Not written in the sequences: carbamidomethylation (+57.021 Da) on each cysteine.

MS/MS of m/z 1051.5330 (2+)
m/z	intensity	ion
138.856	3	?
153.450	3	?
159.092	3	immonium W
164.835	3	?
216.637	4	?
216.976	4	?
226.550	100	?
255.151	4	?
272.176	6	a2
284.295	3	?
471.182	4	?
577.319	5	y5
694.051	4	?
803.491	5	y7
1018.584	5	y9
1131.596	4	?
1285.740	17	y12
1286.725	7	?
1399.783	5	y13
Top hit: WLDQCNPGLSQLISETLK, fairly high
Theoretical neutral mass: 2101.0514 Da
Backbone bonds with an ion: 5 of 17
Source protein: Alpha-1,4 glucan phosphorylase (FOMPIDRAFT_1124792, S8FLU7)
Protein positions: 523-540
Order not shown by the fragments: W1-C5, P7-L9, S10-Q11, S14-K18

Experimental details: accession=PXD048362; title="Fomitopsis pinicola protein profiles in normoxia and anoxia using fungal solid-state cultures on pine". Source species: Fomitopsis pinicola. For digestion, trypsin was used. Instrument for these spectra: Orbitrap Exploris 480.